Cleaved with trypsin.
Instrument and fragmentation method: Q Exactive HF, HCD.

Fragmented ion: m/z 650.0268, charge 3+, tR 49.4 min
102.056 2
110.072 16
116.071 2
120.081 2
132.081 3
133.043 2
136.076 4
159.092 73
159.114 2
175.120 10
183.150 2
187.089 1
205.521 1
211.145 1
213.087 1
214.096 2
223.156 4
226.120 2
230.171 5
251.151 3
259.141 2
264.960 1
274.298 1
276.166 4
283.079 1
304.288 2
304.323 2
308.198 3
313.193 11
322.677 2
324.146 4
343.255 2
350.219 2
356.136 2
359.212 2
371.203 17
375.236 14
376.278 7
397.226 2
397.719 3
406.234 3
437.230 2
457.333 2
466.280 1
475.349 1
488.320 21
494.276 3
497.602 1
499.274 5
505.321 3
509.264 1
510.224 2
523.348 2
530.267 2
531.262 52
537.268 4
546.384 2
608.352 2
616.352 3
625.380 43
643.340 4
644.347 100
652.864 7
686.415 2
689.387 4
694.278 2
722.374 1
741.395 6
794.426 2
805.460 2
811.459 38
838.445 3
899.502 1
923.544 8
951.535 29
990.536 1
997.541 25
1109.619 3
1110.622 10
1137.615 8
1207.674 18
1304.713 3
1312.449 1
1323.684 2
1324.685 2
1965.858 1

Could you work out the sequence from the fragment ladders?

The precursor ion at m/z 650.0268 carries charge 3+, so its neutral mass is 1947.059 Da.

y series (read from the C-terminus; start 19.018, water plus a proton):
y1 175.120: +156.102 = R
y2 276.166: +101.046 = T
y3 375.236: +99.070 = V
y4 488.320: +113.084 = L/I
y5 625.380: +137.060 = H
y6 811.459: +186.079 = W
y7 997.541: +186.082 = W
y8 1110.622: +113.081 = L/I
y9 1207.674: +97.052 = P
y10 1304.713: +97.039 = P
From the final y ion to the full peptide (MH+): 643.35 = residues left unassigned

b-ion series, N-terminus onward, starting at 1.007 (a proton):
b1 359.212: +358.205 = E with the terminal +229.16
b3 531.262: +172.050 = a gap, perhaps D + G
b4 644.347: +113.085 = L/I
b5 741.395: +97.048 = P
b6 838.445: +97.050 = P
b7 951.535: +113.090 = L/I
b8 1137.615: +186.080 = W
b9 1323.684: +186.069 = W

Partial sequence: [+229.1629]-E[gap 172.050]LPPLWWHLVTR. Mass does not tell L from I, so L stands for either.

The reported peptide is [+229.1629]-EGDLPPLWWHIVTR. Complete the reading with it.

- GD: calculated 172.048, observed 172.050
Its calculated mass is 1947.057 Da, and the precursor gives 1947.059.

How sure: 99%
Interpreted peaks: [(102.056, "imm E"), (110.072, "imm H"), (159.092, "imm W"), (175.120, "y1"), (183.150, "int(LP-CO)"), (211.145, "int(LP)"), (223.156, "int(HI-CO)"), (230.171, "whole tag"), (251.151, "int(HI)"), (259.141, "y2-NH3"), (276.166, "y2"), (308.198, "int(LPP)"), (313.193, "y5^2"), (324.146, "int(WH)"), (350.219, "int(HIV)"), (359.212, "b1"), (375.236, "y3"), (397.226, "y6-H2O^2"), (397.719, "y6-NH3^2"), (406.234, "y6^2"), (437.230, "int(WHI)"), (488.320, "y4"), (494.276, "int(PPLW)"), (499.274, "y7^2"), (510.224, "int(WWH)"), (531.262, "b3"), (608.352, "y5-NH3"), (616.352, "a4"), (625.380, "y5"), (644.347, "b4"), (652.864, "y10^2"), (741.395, "b5"), (794.426, "y6-NH3"), (811.459, "y6"), (838.445, "b6"), (923.544, "a7"), (951.535, "b7"), (997.541, "y7"), (1109.619, "a8"), (1110.622, "y8"), (1137.615, "b8"), (1207.674, "y9"), (1304.713, "y10"), (1323.684, "b9"), (1324.685, "b9 13C")]